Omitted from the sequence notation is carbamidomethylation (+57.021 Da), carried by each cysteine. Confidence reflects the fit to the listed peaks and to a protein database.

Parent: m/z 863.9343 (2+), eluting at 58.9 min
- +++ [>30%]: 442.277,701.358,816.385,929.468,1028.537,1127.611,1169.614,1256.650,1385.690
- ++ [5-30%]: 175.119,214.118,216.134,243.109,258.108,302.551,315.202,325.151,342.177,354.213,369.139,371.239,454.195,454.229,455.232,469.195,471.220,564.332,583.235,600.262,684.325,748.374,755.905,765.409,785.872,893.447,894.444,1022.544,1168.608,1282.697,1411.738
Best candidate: VNQEEVVLDGSDAPVR, probability 0.99
Modified residues: none
Molecular formula: C72H119N21O28
Monoisotopic mass: 1725.8533 Da
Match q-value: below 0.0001
Protein match: Tripeptidyl-peptidase 2 (KK1_016535, A0A151T4Q0)
Protein positions: 804-819
Observed mass: 1725.854 Da
Residues whose order the peaks leave open: V1-N2, G10-D12, P14-V15
Fragment assignments:
1028.537 → y10
929.468 → y9
701.358 → y7
442.277 → y4
816.385 → y8
1127.611 → y11
1256.650 → y12
1385.690 → y13
175.119 → y1
371.239 → y3
258.108 → internal-QE
243.109 → internal-NQ
748.374 → y14-H2O^2
600.262 → b5
342.177 → b3
471.220 → b4
354.213 → y3-NH3
325.151 → b3-NH3
583.235 → b5-NH3
214.118 → b2
454.195 → b4-NH3
684.325 → y7-NH3

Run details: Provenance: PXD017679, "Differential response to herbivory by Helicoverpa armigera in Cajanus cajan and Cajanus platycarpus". This sample is of Cajanus cajan origin. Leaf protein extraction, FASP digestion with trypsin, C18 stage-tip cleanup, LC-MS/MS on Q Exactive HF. Enzyme used for proteolysis: trypsin. Spectrometer: Q Exactive HF.